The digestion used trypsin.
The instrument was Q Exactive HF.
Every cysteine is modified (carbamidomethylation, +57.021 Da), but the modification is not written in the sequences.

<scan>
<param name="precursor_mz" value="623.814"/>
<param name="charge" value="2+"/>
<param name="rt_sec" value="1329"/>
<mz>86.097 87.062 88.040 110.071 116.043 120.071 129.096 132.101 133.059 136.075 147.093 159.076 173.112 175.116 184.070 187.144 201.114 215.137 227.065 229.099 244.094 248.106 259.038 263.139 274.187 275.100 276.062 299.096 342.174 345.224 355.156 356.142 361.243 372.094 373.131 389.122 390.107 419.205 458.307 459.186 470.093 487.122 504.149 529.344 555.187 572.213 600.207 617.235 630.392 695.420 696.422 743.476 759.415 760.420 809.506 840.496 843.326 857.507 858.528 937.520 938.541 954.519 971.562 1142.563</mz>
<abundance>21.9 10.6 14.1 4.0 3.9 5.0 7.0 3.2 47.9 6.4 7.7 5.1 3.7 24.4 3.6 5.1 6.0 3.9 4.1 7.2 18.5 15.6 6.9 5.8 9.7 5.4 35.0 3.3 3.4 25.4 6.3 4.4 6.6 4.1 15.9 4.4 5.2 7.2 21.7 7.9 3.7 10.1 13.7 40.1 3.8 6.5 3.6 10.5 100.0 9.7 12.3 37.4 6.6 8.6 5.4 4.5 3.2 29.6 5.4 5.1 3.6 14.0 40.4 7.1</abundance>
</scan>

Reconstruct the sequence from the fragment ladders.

The neutral mass calculated from the precursor m/z 623.814 and charge 2+ is 1245.613 Da.

The y-ion series, read from the C-terminus, with a start of 19.018 (water plus a proton):
y1 175.116: +156.098 = R
y2 274.187: +99.071 = V
y3 345.224: +71.037 = A
y4 458.307: +113.083 = L/I
y5 529.344: +71.037 = A
y6 630.392: +101.048 = T
y7 743.476: +113.084 = L/I
y9 971.562: +228.086 = possibly M + P, or N + N (order not shown)
Difference between MH+ and the last y ion: 275.06 = possibly C(+57.02) + D (order not shown)

Start at 1.007 (a proton) and follow the b series from the N-terminus:
b2 276.062: +275.055 = possibly C(+57.02) + D (order not shown)
b3 390.107: +114.045 = N
b4 504.149: +114.042 = N
b5 617.235: +113.086 = L/I

What the steps support is [275.055 Da]NNLTALAVR; they leave the rest open. L is written for L/I.

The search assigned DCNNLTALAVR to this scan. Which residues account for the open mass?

DC[+57.0215] accounts for the 275.055 gap (calc. 275.058).
Calculated mass 1245.614 Da; observed 1245.613 Da.

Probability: 99%
Annotation:
- 86.097: immonium L/I
- 88.040: a1
- 175.116: y1
- 187.144: internal LT-CO
- 215.137: internal LT
- 274.187: y2
- 276.062: b2
- 342.174: internal NNL
- 345.224: y3
- 372.094: b3-H2O
- 389.122: internal CNN
- 390.107: b3
- 458.307: y4
- 487.122: b4-NH3
- 504.149: b4
- 529.344: y5
- 600.207: b5-NH3
- 617.235: b5
- 630.392: y6
- 743.476: y7
- 840.496: y8-NH3
- 971.562: y9